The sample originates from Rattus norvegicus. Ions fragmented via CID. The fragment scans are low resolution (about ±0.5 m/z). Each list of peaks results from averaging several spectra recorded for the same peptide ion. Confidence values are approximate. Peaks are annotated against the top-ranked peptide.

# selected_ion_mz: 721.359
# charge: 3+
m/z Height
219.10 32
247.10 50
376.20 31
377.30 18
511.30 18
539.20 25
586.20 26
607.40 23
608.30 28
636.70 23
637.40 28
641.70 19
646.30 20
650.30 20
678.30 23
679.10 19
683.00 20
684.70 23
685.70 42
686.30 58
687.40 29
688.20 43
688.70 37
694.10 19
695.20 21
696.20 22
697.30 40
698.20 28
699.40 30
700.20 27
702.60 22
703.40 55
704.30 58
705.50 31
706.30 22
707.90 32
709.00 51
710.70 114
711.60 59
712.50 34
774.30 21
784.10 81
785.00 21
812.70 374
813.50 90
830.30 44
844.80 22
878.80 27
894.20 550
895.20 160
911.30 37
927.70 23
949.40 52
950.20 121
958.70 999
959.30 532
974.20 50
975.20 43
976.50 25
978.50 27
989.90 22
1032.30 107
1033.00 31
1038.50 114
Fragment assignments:
219.10 a2
247.10 b2
376.20 b3
539.20 b4
710.70 y12 2+
784.10 y13 2+
812.70 y14 2+
894.20 y15 2+
958.70 y16 2+ or y8
1032.30 y17 2+
Proposed peptide: VFEYGFFNAEDMLKNPLK - near certain, 99%
Mods: none; Elemental formula: C102H148N22O28S; Intensity explained: 48%; Protein match: Peroxisomal acyl-coenzyme A oxidase 3 (Acox3, Q63448); Residues: 85-102; Species: Rattus norvegicus; Order taken from the database: F7-K18